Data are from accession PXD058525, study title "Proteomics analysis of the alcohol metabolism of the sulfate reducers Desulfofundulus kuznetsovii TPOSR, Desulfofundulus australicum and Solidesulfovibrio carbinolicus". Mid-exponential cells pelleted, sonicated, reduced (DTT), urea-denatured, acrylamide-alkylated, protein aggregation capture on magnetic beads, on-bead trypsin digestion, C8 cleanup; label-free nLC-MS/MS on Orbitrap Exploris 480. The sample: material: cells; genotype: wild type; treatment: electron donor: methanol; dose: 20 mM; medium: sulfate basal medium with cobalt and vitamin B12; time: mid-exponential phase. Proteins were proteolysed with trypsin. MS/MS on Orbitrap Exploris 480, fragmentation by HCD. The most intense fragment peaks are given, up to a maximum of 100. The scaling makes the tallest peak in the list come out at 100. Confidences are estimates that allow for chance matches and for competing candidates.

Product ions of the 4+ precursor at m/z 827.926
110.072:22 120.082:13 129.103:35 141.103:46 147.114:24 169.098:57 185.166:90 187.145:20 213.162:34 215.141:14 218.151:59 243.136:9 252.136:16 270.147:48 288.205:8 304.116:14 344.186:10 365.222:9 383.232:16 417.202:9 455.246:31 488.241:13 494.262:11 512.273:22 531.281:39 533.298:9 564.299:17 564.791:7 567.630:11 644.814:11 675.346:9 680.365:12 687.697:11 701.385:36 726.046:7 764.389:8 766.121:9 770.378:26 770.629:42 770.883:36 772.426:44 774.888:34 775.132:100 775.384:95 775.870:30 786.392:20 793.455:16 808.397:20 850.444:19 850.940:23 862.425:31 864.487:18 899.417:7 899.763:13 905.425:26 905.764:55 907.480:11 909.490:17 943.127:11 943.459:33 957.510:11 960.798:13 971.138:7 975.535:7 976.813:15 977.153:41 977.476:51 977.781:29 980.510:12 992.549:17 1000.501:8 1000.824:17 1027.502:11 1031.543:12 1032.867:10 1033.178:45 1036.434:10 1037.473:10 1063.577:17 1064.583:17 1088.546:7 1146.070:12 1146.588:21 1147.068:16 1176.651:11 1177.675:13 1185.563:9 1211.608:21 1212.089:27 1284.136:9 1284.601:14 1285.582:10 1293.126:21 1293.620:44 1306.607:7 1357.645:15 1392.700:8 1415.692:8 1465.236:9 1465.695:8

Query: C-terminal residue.
Lysine, written K.

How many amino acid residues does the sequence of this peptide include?
The peptide has 30 residues.

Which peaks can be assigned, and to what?
y1+ 147.114 | y2+ 218.151 | y5+ 531.281 | y7+ 701.385 | y8+ 772.426 | y9+ 909.490 | y9++ 455.246 | y10+ 980.510 | y11++ 564.299 | y15++ 786.392 | y16++ 850.444 | y18++ 957.510 | y19+++ 687.697 | y20++ 1088.546 | y20+++ 726.046 | y21++ 1146.070 | y21+++ 764.389 | y23++ 1293.126 | y23+++ 862.425 | y24++ 1357.645 | y24+++ 905.425 | y25+++ 943.127 | y26+++ 976.813 | y27+++ 1000.501 | b2+ 213.162 | y1-H2O+ 129.103 | y4-NH3+ 417.202 | y23-NH3++ 1284.601 | a2+ 185.166 | internal PAT-H2O 252.136 | internal PAT 270.147 | internal TLE 344.186 | internal PATL 383.232 | internal PATLE 512.273 | imm(H) 110.072 | imm(F) 120.082 | y16++ iso1 850.940 | y24+++ iso1 905.764 | y25+++ iso1 943.459 | y26+++ iso1 977.153 | y23++ iso1 1293.620

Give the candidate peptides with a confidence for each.
IVPATLEYMDDFTIKTVEDFAHAGLPTDAK - near certain
Likely interfering peptide: TSDIAGDGTTTATILAQAIFTEGVK [z=3] - b3+ 304.116 | b5+ 488.241 | y5+ 533.298 | y6+ 680.365 | y7+ 793.455 | y8+ 864.487 | y9+ 992.549